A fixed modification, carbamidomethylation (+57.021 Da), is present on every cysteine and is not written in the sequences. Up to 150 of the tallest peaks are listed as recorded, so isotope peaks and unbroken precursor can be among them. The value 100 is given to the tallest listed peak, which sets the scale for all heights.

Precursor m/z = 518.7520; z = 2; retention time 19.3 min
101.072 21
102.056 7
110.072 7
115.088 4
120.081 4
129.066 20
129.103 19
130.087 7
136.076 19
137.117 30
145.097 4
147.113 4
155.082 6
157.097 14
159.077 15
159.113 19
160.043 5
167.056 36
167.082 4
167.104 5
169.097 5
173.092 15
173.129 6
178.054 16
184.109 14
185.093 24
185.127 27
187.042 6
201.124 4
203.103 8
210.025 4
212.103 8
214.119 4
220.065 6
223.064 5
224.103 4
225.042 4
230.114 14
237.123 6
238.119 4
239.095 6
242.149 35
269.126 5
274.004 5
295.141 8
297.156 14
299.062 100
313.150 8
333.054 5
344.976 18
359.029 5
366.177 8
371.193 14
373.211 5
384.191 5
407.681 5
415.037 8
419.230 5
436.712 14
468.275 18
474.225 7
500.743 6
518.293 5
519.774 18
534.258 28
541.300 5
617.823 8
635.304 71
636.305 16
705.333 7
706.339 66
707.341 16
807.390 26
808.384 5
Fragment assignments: 185.127: y1+ +R[+10.0083], 242.149: y2+ +G, 371.193: y3+ +E, 534.258: y4+ +Y, 635.304: y5+ +T, 706.339: y6+ +A, 807.390: y7+ +T, 129.066: b2+ +AG, 230.114: b3+ +T, 474.225: y9-H2O++, 212.103: b3-H2O+, 313.150: b4-H2O+, 384.191: b5-H2O+, 101.072: a2+, 102.056: imm E, 136.076: imm Y, 636.305: y5+ iso1, 707.341: y6+ iso1
Peptide: AGTTATYEGR[+10.0083]
Reliability: 99%
Alternative assignments: n/a
Formula: C36[13C]6H67N9[15N]4O17
Monoisotopic mass: 1035.4861 Da
Backbone bonds with an ion: 8 of 9
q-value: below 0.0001
Protein: Plakophilin-2 (PKP2, Q99959)
Precursor neutral mass: 1035.489 Da
Order not shown by the fragments: A1-G2

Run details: Sample conditions: organism: Homo sapiens; hepatitis C virus; strain: Huh7.5; material: cell lysate streptavidin pull-down; extract: biotinylated proteins, streptavidin enrichment, in-gel trypsin digest. The peptides result from digestion with trypsin. Fragment spectra were generated by HCD and measured on Q Exactive.